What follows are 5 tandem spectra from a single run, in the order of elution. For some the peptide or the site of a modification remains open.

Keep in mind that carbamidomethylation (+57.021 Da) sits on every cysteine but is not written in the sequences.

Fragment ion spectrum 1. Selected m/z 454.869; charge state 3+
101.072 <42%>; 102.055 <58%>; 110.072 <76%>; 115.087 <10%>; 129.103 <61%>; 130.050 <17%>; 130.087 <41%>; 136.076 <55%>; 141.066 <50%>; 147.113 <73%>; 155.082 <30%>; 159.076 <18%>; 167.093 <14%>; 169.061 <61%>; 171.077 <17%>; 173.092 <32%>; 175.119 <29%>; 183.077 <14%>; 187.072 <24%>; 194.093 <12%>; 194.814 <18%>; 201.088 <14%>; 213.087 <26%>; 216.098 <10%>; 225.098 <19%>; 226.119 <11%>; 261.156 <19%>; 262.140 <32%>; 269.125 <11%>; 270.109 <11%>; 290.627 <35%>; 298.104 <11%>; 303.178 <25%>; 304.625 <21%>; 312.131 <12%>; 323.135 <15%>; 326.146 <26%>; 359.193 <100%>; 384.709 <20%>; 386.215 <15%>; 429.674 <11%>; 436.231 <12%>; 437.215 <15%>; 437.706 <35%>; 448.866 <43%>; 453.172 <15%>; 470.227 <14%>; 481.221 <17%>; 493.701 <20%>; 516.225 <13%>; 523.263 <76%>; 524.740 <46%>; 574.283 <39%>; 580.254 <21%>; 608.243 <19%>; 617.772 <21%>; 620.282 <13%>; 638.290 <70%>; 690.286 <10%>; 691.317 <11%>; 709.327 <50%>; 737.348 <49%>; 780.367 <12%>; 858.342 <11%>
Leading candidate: Q(deam)GQSSHYSQPDK, more likely than not; or QGQ(deam)SSHYSQPDK, less likely
Too few site-determining ions to place the modification firmly.
Precursor neutral mass: 1361.585 Da
Peak annotations (top candidate): 147.113 -> y1, 262.140 -> y2, 359.193 -> y3, 574.283 -> y5, 737.348 -> y6, 437.706 -> y7 2+, 481.221 -> y8 2+, 524.740 -> y9 2+, 187.072 -> b2, 129.103 -> y1-H2O, 130.087 -> y1-NH3, 470.227 -> y4-NH3, 516.225 -> y9-NH3 2+, 580.254 -> y10-NH3 2+, 169.061 -> b2-H2O, 298.104 -> b3-NH3, 608.243 -> b6-H2O, 304.625 -> b6-H2O 2+, 858.342 -> b8-H2O, 429.674 -> b8-H2O 2+, 493.701 -> b9-H2O 2+, 102.055 -> a1, 159.076 -> a2, 448.866 -> precursor-H2O 3+, 213.087 -> int(PD), 216.098 -> int(QS), 225.098 -> int(SH), 226.119 -> int(QP), 312.131 -> int(SSH), 101.072 -> immonium Q, 110.072 -> immonium H, 136.076 -> immonium Y

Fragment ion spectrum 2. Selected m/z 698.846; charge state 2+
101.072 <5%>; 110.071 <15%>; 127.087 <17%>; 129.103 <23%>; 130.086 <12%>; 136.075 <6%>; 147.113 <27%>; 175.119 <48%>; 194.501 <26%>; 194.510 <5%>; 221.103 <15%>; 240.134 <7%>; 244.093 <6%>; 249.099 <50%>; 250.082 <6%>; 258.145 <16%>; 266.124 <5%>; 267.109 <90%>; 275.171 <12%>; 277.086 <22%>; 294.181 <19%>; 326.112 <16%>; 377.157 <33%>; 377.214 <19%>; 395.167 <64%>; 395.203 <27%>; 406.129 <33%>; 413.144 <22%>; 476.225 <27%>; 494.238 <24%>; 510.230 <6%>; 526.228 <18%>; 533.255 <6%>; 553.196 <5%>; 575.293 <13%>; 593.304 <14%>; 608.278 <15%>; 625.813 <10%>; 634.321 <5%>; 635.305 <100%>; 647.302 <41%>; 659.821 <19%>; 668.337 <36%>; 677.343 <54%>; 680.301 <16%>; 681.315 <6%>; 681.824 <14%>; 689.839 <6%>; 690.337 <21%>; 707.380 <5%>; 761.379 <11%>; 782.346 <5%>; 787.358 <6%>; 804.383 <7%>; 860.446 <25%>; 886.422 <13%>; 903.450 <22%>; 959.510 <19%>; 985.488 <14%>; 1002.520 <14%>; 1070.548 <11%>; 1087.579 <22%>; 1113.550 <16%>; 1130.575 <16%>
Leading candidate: EHQVVRN(deam)EEQK, more likely than not; or EHQVVR(cit)NEEQK, less likely
Too few site-determining ions to place the modification firmly.
Precursor neutral mass: 1395.677 Da
Peak annotations (top candidate): 147.113 -> y1, 275.171 -> y2, 533.255 -> y4, 804.383 -> y6, 903.450 -> y7, 1002.520 -> y8, 1130.575 -> y9, 634.321 -> y10 2+, 267.109 -> b2, 395.167 -> b3, 494.238 -> b4, 593.304 -> b5, 129.103 -> y1-H2O, 130.086 -> y1-NH3, 258.145 -> y2-NH3, 787.358 -> y6-NH3, 886.422 -> y7-NH3, 985.488 -> y8-NH3, 1113.550 -> y9-NH3, 625.813 -> y10-NH3 2+, 249.099 -> b2-H2O, 377.157 -> b3-H2O, 476.225 -> b4-H2O, 575.293 -> b5-H2O, 689.839 -> precursor-H2O 2+, 690.337 -> precursor-NH3 2+, 266.124 -> int(HQ), 101.072 -> immonium Q, 110.071 -> immonium H

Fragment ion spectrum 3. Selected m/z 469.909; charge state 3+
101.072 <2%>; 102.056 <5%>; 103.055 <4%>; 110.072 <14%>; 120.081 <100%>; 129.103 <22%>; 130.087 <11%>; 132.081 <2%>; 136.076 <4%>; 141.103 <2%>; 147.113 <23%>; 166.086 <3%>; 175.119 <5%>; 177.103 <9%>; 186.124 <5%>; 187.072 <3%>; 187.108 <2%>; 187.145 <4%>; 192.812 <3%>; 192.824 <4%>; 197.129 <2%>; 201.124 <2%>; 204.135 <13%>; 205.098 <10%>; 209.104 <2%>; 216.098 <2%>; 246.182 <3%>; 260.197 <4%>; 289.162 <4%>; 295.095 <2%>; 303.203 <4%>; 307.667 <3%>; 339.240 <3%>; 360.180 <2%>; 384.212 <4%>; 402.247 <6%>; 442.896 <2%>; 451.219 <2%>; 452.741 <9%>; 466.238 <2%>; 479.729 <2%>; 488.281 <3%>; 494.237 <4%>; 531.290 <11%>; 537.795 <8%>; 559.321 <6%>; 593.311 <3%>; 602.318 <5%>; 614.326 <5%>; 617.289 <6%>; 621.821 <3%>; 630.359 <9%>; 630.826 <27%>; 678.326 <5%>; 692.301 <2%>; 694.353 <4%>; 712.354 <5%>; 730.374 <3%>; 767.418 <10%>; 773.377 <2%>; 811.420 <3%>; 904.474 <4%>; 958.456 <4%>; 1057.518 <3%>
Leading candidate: FGQ(deam)GIHHAAGQVGK, almost certain
Precursor neutral mass: 1406.705 Da
Peak annotations: 147.113 -> y1, 204.135 -> y2, 303.203 -> y3, 488.281 -> y5, 559.321 -> y6, 630.359 -> y7, 767.418 -> y8, 384.212 -> y8 2+, 904.474 -> y9, 452.741 -> y9 2+, 537.795 -> y11 2+, 602.318 -> y12 2+, 630.826 -> y13 2+, 205.098 -> b2, 129.103 -> y1-H2O, 130.087 -> y1-NH3, 186.124 -> y2-H2O, 187.108 -> y2-NH3, 177.103 -> a2, 187.072 -> int(GQ(deam)), 209.104 -> int(HA), 101.072 -> immonium Q, 110.072 -> immonium H, 120.081 -> immonium F

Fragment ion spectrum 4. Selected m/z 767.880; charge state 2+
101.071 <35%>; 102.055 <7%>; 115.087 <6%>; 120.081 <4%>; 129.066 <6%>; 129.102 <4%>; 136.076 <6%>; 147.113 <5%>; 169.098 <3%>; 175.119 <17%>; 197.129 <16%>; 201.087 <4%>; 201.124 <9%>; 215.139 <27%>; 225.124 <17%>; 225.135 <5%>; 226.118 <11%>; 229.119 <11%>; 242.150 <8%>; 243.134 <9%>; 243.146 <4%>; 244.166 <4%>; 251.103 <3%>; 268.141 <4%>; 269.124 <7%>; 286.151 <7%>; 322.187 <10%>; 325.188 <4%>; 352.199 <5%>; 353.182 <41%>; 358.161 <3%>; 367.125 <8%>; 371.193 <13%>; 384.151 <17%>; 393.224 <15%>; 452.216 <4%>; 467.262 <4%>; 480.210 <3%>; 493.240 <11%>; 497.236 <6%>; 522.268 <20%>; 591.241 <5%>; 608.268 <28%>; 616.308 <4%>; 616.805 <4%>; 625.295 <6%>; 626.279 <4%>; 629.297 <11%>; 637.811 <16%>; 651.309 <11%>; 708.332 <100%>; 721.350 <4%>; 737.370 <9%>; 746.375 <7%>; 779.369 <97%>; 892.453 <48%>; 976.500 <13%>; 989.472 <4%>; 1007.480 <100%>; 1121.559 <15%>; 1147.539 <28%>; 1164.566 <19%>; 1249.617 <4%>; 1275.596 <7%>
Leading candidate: ELQR(cit)DLAGEEAFR, almost certain
Precursor neutral mass: 1533.745 Da
Peak annotations: 175.119 -> y1, 322.187 -> y2, 393.224 -> y3, 522.268 -> y4, 651.309 -> y5, 708.332 -> y6, 779.369 -> y7, 892.453 -> y8, 1007.480 -> y9, 1164.566 -> y10, 243.134 -> b2, 371.193 -> b3, 989.472 -> y9-H2O, 1147.539 -> y10-NH3, 1275.596 -> y11-NH3, 637.811 -> y11-H2O 2+, 225.124 -> b2-H2O, 353.182 -> b3-H2O, 625.295 -> b5-H2O, 626.279 -> b5-NH3, 102.055 -> a1, 215.139 -> a2, 129.066 -> int(AG), 201.087 -> int(EA), 201.124 -> int(DL-CO), 229.119 -> int(DL), 242.150 -> int(LQ), 286.151 -> int(QR(cit)), 101.071 -> immonium Q, 120.081 -> immonium F

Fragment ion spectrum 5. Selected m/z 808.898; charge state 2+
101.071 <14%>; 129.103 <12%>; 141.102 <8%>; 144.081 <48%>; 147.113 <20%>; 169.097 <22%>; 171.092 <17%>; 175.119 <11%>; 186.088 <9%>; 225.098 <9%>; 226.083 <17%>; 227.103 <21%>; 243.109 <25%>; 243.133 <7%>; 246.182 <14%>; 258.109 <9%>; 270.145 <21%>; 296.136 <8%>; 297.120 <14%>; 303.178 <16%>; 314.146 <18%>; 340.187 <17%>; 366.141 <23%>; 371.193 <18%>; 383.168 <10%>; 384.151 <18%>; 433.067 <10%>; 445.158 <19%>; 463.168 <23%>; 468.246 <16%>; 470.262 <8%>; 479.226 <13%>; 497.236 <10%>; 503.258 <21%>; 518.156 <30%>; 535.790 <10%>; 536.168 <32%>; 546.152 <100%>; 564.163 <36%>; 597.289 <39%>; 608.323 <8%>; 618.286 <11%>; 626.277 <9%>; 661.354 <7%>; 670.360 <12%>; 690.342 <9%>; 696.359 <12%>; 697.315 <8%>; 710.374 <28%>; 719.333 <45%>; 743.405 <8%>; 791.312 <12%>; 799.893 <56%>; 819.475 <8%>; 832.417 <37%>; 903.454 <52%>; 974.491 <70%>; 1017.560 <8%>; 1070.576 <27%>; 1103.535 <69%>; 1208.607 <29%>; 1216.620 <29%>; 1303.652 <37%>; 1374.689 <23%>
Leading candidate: QNASLQ(deam)AAITDAEQR, almost certain
Precursor neutral mass: 1615.781 Da
Peak annotations: 175.119 -> y1, 303.178 -> y2, 503.258 -> y4, 618.286 -> y5, 719.333 -> y6, 832.417 -> y7, 903.454 -> y8, 974.491 -> y9, 1103.535 -> y10, 1216.620 -> y11, 1303.652 -> y12, 1374.689 -> y13, 243.109 -> b2, 314.146 -> b3, 225.098 -> b2-H2O, 226.083 -> b2-NH3, 296.136 -> b3-H2O, 297.120 -> b3-NH3, 383.168 -> b4-H2O, 384.151 -> b4-NH3, 497.236 -> b5-NH3, 626.277 -> b6-NH3, 697.315 -> b7-NH3, 101.071 -> a1, 799.893 -> precursor-H2O 2+, 186.088 -> int(NA), 243.133 -> int(LQ(deam)), 258.109 -> int(EQ)

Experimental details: Sample organism: Homo sapiens. Sample conditions: material: saliva; clinical group: healthy; fraction: 1. The sample was digested using trypsin. Precursors were fragmented using HCD.